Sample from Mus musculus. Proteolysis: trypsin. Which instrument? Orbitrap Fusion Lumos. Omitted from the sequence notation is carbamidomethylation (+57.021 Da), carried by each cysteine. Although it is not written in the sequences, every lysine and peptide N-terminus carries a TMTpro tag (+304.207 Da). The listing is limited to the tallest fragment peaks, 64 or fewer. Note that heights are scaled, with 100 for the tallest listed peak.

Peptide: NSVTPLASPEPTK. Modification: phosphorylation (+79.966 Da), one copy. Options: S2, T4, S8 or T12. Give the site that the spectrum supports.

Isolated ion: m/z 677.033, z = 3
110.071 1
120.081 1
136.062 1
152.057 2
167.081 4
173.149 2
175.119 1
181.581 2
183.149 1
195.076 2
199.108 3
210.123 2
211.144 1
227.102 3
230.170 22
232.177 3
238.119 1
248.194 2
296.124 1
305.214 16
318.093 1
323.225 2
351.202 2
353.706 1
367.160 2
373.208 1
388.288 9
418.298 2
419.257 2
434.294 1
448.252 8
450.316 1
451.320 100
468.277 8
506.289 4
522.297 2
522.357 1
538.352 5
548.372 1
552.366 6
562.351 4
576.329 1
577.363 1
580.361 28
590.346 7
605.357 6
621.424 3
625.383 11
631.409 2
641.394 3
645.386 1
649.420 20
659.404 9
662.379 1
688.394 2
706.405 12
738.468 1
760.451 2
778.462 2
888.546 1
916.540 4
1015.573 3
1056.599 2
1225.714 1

There is a fit between b4 at 706.405 and b6 at 916.540 and S8, and none between b4 at 706.405 and b6 at 916.540 and T4. S8, not T12, is consistent with y2 at 552.366, y3 at 649.420 and y4 at 778.462. Checked against b3 at 605.357, b4 at 706.405 and b6 at 916.540: S8 fits, no fit for S2. The modification resides on S8; written in full, NSVTPLAS[Phospho]PEPTK.

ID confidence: 99%
Fragment assignments:
internal PL-CO: 183.15
internal TP: 199.11
internal PL: 211.14
internal PE: 227.10
whole tag: 305.21
b1: 419.26
y1-NH3: 434.29
y1: 451.32
b2: 506.29
y2: 552.37
a3: 577.36
b3: 605.36
y3-H2O: 631.41
y3: 649.42
b4-H2O: 688.39
b4: 706.41
y4-H2O: 760.45
y4: 778.46
a6: 888.55
b6: 916.54
y7-H3PO4: 1015.57
b8-H3PO4: 1056.60
y9-H3PO4: 1225.71